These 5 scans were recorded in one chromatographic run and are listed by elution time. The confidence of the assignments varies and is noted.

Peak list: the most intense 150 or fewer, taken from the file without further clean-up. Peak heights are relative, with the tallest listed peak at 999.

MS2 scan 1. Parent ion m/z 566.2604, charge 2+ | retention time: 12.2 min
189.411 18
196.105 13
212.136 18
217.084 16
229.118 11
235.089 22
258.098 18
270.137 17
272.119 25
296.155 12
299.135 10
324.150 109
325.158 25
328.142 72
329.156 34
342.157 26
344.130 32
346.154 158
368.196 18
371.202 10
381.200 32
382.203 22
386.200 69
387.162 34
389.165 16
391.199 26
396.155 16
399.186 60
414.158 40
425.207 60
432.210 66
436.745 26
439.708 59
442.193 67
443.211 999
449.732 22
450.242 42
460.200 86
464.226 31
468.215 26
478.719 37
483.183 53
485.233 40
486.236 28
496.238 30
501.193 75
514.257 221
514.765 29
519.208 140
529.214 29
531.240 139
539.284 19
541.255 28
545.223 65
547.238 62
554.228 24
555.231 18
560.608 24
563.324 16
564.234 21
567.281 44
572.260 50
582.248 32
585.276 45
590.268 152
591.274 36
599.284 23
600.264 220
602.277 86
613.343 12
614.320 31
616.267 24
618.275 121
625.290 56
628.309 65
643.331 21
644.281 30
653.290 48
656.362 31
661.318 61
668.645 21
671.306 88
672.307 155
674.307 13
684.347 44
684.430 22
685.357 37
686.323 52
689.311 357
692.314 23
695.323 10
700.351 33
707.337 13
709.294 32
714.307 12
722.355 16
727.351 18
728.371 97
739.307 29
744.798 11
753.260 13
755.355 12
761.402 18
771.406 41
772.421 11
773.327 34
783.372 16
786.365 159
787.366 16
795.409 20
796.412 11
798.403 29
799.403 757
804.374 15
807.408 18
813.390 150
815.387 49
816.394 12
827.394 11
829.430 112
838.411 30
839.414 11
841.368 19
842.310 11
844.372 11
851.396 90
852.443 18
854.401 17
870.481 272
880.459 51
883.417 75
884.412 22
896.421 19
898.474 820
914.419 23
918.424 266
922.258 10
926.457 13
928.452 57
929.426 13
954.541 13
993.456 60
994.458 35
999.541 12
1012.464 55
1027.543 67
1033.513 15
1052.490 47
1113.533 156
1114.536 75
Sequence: SAASSDVAPPET
How sure: 99%
Peak assignments: b4-H2O (299.135) | y3 (346.154) | int(SSDV) (389.165) | y4-H2O (425.207) | y4 (443.211) | y5-H2O (496.238) | b6-H2O (501.193) | y5 (514.257) | b6 (519.208) | b7-H2O (600.264) | b7 (618.275) | a8 (661.318) | b8-H2O (671.306) | b8 (689.311) | b9 (786.365) | b9 isotope (787.366) | y8 (815.387) | y8 isotope (816.394) | b10 (883.417) | b11 (1012.464)

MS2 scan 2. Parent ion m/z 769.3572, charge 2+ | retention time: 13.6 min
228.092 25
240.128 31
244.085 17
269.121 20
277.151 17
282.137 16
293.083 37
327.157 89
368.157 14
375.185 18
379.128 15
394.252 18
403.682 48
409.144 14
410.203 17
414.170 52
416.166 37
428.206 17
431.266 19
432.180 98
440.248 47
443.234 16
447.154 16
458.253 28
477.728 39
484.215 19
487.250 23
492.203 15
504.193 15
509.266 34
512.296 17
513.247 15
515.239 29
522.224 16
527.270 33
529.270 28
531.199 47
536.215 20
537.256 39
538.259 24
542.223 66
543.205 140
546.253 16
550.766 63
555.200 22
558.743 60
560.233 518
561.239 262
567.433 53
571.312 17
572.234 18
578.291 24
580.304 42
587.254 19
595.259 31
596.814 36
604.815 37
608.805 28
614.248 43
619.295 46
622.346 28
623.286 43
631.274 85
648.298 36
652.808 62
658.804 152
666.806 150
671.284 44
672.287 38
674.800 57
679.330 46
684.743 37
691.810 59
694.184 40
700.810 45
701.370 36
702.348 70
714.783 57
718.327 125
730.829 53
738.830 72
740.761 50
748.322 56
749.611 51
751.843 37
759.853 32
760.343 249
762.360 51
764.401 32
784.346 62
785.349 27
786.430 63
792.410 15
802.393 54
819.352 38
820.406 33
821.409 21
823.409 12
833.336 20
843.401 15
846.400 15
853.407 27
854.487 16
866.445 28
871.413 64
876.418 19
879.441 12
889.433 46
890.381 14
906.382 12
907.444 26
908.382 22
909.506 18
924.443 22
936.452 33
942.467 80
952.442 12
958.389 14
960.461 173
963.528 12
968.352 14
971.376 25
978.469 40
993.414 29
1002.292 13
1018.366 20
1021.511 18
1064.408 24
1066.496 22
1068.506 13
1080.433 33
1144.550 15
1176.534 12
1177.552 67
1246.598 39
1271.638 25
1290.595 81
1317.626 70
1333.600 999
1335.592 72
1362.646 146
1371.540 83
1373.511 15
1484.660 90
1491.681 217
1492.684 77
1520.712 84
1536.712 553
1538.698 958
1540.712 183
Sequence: SAVSISSSTSAPSDNQ
How sure: 85%
Peak assignments: b5-H2O (440.248) | b5 (458.253) | y5-H2O (542.223) | y5-NH3 (543.205) | y5 (560.233) | y5 isotope (561.239) | y6-NH3 (614.248) | y6 (631.274) | p-H2O²⁺ (760.343) | a9 (792.410) | b9-H2O (802.393) | y8 (819.352) | b9 (820.406) | b9 isotope (821.409) | a10 (879.441) | b10-H2O (889.433) | y9 (906.382) | b10 (907.444) | b11-H2O (960.461) | b11 (978.469) | y10 (993.414) | y11 (1080.433) | b13-H2O (1144.550)

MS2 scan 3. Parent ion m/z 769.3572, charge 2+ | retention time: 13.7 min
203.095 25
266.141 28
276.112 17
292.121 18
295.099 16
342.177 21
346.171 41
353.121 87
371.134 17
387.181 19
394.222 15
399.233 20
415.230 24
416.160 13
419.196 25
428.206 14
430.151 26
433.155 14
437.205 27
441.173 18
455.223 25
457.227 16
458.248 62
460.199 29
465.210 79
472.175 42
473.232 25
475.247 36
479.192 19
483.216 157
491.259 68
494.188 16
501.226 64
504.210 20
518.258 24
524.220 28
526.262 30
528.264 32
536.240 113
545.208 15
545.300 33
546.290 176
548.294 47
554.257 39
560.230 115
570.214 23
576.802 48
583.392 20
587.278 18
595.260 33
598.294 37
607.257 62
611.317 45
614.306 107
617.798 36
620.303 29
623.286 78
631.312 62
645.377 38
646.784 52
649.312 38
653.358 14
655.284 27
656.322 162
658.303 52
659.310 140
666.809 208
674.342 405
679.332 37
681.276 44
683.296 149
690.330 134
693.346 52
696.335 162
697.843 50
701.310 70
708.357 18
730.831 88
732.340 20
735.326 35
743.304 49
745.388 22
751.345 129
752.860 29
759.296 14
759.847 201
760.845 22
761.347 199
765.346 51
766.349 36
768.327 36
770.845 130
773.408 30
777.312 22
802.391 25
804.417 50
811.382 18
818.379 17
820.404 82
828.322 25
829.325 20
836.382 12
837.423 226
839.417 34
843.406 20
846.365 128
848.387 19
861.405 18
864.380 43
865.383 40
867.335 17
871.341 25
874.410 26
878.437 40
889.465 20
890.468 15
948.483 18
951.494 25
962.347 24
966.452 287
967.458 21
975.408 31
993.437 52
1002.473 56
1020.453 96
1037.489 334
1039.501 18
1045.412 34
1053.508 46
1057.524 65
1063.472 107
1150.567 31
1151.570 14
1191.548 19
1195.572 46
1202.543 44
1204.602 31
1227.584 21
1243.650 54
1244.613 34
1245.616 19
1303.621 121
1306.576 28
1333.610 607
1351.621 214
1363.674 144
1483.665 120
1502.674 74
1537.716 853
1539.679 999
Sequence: EGGGSLAEYQAKAQE
How sure: 99%
Peak assignments: int(QAKA) (399.233) | a6 (473.232) | y4 (475.247) | b6-H2O (483.216) | int(YQAK) (491.259) | b6 (501.226) | y5 (546.290) | b7-H2O (554.257) | b12-H2O²⁺ (587.278) | b13-NH3²⁺ (623.286) | y6 (674.342) | b8-H2O (683.296) | y14-NH3²⁺ (696.335) | b8 (701.310) | a9 (836.382) | y7 (837.423) | b9-H2O (846.365) | b9 (864.380) | b9 isotope (865.383) | y8 (966.452) | y8 isotope (967.458) | b10-NH3 (975.408) | y9-NH3 (1020.453) | y9 (1037.489) | b11 (1063.472) | y10 (1150.567) | y10 isotope (1151.570) | b12 (1191.548) | b13-H2O (1244.613) | b13-H2O isotope (1245.616) | y13 (1351.621) | p (1537.716)

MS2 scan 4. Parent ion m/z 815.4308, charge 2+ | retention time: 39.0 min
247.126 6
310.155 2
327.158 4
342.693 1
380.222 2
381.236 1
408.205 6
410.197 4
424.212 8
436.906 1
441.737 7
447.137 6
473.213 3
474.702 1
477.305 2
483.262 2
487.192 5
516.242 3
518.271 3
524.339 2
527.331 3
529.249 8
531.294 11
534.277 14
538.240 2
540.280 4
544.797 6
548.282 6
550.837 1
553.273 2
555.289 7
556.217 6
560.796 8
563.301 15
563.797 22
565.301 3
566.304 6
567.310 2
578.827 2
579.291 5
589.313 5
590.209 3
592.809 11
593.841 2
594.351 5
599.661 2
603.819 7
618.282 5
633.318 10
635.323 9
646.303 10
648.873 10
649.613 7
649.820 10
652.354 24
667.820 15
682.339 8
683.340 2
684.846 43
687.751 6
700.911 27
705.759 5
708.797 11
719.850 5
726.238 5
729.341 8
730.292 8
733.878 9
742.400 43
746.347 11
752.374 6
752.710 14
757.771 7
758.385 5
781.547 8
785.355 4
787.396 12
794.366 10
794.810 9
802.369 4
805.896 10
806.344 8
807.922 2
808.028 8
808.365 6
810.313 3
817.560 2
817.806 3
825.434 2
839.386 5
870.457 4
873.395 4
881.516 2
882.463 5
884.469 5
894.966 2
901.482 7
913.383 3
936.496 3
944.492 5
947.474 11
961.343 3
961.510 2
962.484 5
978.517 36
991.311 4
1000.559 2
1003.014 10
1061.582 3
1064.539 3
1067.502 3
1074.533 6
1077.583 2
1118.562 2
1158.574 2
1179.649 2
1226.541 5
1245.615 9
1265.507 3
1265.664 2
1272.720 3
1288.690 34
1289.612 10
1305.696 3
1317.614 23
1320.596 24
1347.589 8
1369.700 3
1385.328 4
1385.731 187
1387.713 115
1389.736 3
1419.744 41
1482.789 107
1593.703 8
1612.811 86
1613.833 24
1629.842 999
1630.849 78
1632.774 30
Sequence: FPPPNVPGPRFPPPN
How sure: 65%
Peak assignments: y4 (424.212) | b5 (553.273) | b11²⁺ (603.819) | b6-NH3 (635.323) | b6 (652.354) | y13-NH3²⁺ (684.846) | y9-NH3 (961.510) | y9 (978.517) | y10 (1077.583) | y12 (1288.690) | y13 (1385.731) | y14 (1482.789)

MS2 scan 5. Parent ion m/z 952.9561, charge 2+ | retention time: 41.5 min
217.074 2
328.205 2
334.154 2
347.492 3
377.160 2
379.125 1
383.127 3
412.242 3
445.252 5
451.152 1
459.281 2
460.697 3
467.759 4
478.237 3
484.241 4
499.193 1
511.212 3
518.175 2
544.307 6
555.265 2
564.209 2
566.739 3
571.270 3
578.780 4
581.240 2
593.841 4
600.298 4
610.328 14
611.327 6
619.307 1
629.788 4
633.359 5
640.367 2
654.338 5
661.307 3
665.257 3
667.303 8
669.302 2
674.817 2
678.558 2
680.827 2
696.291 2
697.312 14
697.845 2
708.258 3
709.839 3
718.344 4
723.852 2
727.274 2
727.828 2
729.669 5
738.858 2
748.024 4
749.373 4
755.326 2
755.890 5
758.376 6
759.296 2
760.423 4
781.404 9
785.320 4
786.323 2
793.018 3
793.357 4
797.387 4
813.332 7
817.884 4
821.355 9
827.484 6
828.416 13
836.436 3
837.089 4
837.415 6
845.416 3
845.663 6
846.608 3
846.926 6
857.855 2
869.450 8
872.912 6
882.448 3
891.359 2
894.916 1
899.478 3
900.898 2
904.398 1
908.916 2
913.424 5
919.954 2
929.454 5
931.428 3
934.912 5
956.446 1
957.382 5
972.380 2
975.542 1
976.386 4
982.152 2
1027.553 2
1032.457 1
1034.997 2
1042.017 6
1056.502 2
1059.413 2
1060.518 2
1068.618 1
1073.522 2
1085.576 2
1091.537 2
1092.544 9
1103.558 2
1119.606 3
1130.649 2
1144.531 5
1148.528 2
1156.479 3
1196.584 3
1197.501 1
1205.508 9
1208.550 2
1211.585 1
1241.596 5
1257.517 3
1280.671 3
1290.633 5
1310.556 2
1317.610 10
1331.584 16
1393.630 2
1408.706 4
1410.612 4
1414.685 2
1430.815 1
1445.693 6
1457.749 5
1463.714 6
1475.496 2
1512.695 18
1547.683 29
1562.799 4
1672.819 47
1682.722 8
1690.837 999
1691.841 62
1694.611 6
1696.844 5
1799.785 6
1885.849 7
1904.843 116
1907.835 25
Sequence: no confident match

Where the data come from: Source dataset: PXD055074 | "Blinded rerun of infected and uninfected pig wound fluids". The analysed material came from Sus scrofa domesticus. Wound fluid from dressings; 500 µg protein in 6 M urea/RapiGest, 30 kDa filtrate kept as peptidome, C18 spin column cleanup; Evosep One, 15 cm C18, 30 samples/day, timsTOF HT DDA-PASEF. Recorded for this sample: material: wound fluid from dressing; time: 24 hours post infection (day 1); extract: endogenous peptides (30 kDa filtrate). The proteins were cleaved with trypsin. Analysis was carried out on timsTOF HT.